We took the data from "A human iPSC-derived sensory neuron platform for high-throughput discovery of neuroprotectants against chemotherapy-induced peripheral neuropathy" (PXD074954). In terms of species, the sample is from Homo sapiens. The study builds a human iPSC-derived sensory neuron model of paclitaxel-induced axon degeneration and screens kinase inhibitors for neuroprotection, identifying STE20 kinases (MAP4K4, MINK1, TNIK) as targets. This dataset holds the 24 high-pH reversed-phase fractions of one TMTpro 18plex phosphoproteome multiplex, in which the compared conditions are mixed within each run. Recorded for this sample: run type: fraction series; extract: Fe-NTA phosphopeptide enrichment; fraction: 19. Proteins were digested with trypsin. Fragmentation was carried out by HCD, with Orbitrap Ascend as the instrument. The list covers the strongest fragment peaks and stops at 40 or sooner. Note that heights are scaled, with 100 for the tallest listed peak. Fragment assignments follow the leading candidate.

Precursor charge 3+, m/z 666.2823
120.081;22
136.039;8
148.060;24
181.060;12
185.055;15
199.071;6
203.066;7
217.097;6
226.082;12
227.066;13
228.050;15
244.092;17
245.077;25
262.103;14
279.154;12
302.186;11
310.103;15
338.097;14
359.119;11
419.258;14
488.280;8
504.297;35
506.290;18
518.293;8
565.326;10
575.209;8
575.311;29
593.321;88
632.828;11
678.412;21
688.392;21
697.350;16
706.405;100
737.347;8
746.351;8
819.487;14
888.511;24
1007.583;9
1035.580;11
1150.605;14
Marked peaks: 148.06 y1, 262.10 y2, 419.26 b1, 506.29 b2, 593.32 b3, 706.41 b4, 819.49 b5, 244.09 y2-H2O, 245.08 y2-NH3, 488.28 b2-H2O, 575.31 b3-H2O, 688.39 b4-H2O, 888.51 b6-H3PO4, 1035.58 b7-H3PO4, 1150.61 b8-H3PO4, 565.33 a3, 678.41 a4, 359.12 internal DNE, 120.08 imm. F
Call: (+304.21)-NSSLLS(+79.97)FDNEDENE [99%]
PTMs: a TMTpro tag on the N-terminus and phosphorylation on S6 | Mass error: -1.0 ppm | Share of listed intensity explained: 66% | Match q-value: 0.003 | Source protein: Uncharacterized protein KIAA1143 (KIAA1143, Q96AT1) | Species: Homo sapiens | Residues whose order the peaks leave open: S6-E12